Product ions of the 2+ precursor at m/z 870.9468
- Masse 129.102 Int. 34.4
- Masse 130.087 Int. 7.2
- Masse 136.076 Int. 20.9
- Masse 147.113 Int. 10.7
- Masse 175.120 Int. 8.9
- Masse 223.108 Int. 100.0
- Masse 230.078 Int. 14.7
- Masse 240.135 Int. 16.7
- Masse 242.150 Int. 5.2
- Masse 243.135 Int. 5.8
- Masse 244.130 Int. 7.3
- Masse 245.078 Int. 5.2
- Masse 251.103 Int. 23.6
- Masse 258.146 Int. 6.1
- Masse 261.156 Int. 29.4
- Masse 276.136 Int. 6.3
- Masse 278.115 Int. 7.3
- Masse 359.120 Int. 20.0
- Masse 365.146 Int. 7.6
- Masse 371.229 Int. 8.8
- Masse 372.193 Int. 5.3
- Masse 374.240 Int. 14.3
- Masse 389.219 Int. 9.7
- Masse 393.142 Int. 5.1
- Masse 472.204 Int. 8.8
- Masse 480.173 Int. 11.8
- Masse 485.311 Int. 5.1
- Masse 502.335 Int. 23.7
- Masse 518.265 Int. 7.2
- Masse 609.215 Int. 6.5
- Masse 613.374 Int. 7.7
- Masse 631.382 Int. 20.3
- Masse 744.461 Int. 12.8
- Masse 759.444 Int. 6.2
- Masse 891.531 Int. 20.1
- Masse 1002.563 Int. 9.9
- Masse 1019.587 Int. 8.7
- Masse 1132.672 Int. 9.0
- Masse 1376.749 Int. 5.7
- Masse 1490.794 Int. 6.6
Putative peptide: SYNDELQFLEKINK
Confidence in the match: 99%
Other possibilities: nothing close
Mods: none
Calculated mass: 1739.8730 Da
Cleavages seen: 12 of 13
Protein: RNA-splicing ligase RtcB homolog (RTCB, Q9Y3I0)
Species: Homo sapiens
Measured neutral mass: 1739.879 Da
Fragment matches:
  223.108 a2
  129.102 y1-H2O
  261.156 y2
  502.335 y4
  251.103 b2
  136.076 imm(Y)
  631.382 y5
  891.531 y7
  359.120 int(NDE)
  240.135 int(EK-H2O)
  230.078 int(ND)
  374.240 y3
  744.461 y6
  480.173 b4
  147.113 y1
  1002.563 y8-NH3
  389.219 int(LQF)
  1132.672 y9
  371.229 int(LEK)
  472.204 int(NDEL)
  1019.587 y8
  613.374 y5-H2O
  365.146 b3
  278.115 int(YN)
  244.130 y2-NH3
  518.265 int(ELQF)
  130.087 y1-NH3
  1490.794 y12
  609.215 b5
  276.136 int(QF)
  258.146 int(EK)
  243.135 int(EL)
  1376.749 y11
  245.078 int(DE)
  242.150 int(LQ)
  485.311 y4-NH3
  393.142 int(YND)

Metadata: Sample source (organism): Homo sapiens. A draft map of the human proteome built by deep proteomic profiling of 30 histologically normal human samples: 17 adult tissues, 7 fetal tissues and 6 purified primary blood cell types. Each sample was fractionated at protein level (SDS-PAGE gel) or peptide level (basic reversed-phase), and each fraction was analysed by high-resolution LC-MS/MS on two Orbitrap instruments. Conditions of this sample: clinical group: histologically normal; time: fetal; material: liver; extract: basic reversed-phase peptide fractionation; method: basic reversed-phase fractionation, LTQ Orbitrap Elite; fraction: 06. Protein cleavage by trypsin. Fragment ions were generated by HCD.